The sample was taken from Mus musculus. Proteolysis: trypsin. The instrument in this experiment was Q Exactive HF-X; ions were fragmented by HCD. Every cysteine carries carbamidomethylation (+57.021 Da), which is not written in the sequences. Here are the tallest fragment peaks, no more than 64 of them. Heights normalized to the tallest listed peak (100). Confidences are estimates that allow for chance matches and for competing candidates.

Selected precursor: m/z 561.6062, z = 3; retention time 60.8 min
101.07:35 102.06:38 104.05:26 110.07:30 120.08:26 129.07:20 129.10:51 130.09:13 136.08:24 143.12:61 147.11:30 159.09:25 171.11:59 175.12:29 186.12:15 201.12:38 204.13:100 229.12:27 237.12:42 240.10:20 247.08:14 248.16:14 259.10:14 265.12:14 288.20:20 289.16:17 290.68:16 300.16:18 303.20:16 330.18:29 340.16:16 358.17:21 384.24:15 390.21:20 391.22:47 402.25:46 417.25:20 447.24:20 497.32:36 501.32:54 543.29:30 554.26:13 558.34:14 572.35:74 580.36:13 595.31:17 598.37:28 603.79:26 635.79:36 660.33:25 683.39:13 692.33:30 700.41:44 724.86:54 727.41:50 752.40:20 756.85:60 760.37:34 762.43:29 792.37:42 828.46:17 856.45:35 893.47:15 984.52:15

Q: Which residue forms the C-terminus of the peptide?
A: Arginine (R).

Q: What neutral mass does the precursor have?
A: It is 1681.797 Da, since (m/z − 1.00728) × 3 gives that value.

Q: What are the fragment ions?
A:
143.12: a2
756.85: y11^2
171.11: b2
724.86: y11-CH4SO^2
792.37: y12^2
102.06: imm(E)
635.79: y9^2
760.37: y12-CH4SO^2
692.33: y10^2
175.12: y1
104.05: imm(M)
603.79: y9-CH4SO^2
660.33: y10-CH4SO^2
136.08: imm(Y)
417.25: y3
288.20: y2
300.16: b3
554.26: y8^2

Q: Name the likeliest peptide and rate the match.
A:
  VAELYEEEM(+15.99)RELR: 99%

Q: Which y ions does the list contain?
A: y1, y2, y3, y8, y9, y10, y11 and y12.

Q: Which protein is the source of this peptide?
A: Desmin (Des, P31001), residues 150 to 162.

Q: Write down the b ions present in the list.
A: b2 and b3.